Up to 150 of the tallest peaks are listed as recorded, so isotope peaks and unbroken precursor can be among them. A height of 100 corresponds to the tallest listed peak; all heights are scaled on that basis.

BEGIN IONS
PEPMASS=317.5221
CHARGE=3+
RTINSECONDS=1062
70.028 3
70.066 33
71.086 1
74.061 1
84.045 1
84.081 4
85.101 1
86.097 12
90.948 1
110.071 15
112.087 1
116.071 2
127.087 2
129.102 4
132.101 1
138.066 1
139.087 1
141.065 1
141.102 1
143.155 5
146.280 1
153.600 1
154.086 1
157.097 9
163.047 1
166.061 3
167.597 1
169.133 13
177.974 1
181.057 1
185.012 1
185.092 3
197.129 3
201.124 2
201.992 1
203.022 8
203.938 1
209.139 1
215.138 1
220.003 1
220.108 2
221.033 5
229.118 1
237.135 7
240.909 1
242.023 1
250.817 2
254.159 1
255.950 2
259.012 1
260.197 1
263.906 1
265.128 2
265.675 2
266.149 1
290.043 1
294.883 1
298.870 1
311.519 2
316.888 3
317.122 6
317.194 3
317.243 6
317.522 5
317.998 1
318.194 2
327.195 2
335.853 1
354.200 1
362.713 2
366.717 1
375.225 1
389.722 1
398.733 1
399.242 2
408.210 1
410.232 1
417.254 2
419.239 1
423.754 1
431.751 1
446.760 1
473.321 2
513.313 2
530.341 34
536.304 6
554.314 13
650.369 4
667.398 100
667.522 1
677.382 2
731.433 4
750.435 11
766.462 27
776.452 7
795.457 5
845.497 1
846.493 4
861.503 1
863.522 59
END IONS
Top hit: SPVHGGRKL [0.99]
Elemental formula: C41H71N15O11 | Calculated monoisotopic mass: 949.5457 Da | Explained intensity: 70% | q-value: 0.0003 | Stretches of unproven order: G6-R7
Peak annotations: 70.066 Imm-P | 84.081 Imm-K-NH3 | 86.097 Imm-L/I | 110.071 Imm-H | 112.087 Imm-R-NH3 | 132.101 y1 | 157.097 a2 | 169.133 internal PV-CO | 185.092 b2 | 197.129 internal PV | 209.139 internal VH-CO | 237.135 internal VH | 260.197 y2 | 265.675 y5 2+ | 266.149 b3-H2O | 311.519 prec-H2O 3+ | 317.522 prec 3+ | 375.225 y7-NH3 2+ | 408.210 internal HGGR | 410.232 b8 2+ | 423.754 y8-NH3 2+ | 473.321 y4 | 513.313 y5-NH3 | 530.341 y5 | 650.369 y6-NH3 | 667.398 y6 | 766.462 y7 | 846.493 y8-NH3 | 863.522 y8

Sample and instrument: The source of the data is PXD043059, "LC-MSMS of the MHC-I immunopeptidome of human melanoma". The sample comes from Homo sapiens. Sample conditions: extract: MHC class I immunoprecipitated peptides. Keep in mind that nobody digested this sample with a protease before measuring it. Measurements were performed with orbitrap as the instrument.